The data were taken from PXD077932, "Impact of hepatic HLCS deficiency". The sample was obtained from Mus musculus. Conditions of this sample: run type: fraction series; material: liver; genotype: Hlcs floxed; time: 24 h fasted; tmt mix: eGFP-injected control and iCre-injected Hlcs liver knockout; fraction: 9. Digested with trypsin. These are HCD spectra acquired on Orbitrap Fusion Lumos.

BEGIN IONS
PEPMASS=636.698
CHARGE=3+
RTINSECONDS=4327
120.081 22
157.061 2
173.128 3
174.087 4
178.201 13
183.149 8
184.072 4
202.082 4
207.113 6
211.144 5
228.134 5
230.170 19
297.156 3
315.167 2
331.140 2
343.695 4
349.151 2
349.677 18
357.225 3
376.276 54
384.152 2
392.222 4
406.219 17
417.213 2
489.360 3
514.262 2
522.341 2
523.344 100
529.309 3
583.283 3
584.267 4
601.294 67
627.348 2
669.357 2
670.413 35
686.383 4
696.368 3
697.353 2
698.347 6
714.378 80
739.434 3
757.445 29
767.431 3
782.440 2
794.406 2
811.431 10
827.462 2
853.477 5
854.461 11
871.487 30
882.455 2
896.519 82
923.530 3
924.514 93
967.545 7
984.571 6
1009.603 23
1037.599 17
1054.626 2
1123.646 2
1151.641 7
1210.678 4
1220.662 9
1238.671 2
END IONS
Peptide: SIREDLPIINSFFK(tmt)
Posterior probability: 0.99
Could also be: nothing close
Calculated monoisotopic mass: 1907.0719 Da | Cleavages seen: 10 of 13 | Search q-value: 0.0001 | Source protein: Transport and Golgi organization protein 1 homolog (Mia3, Q8BI84) | Location: 898-911 | Residues whose order the peaks leave open: S1-R3, E4-D5
Peak assignments: 120.081 = F immonium, 173.128 = a2, 174.087 = NS-CO internal, 183.149 = LP-CO internal, 184.072 = NS-H2O internal, 202.082 = NS internal, 211.144 = LP internal, 228.134 = IN internal, 230.170 = tag ion, 297.156 = INS-H2O internal, 315.167 = INS internal, 331.140 = NSF-H2O internal, 349.151 = NSF internal, 357.225 = b3, 376.276 = y1, 406.219 = b7++, 514.262 = IRED internal, 523.344 = y2, 583.283 = b5-H2O, 584.267 = b5-NH3, 601.294 = b5, 670.413 = y3, 686.383 = a6, 696.368 = b6-H2O, 697.353 = b6-NH3, 714.378 = b6, 739.434 = y4-H2O, 757.445 = y4, 767.431 = y11-H2O++, 794.406 = b7-NH3, 811.431 = b7, 853.477 = y5-H2O, 854.461 = y5-NH3, 871.487 = y5, 896.519 = a8, 924.514 = b8, 967.545 = y6-NH3, 984.571 = y6, 1009.603 = a9, 1037.599 = b9, 1123.646 = a10, 1151.641 = b10, 1210.678 = a11, 1220.662 = b11-H2O, 1238.671 = b11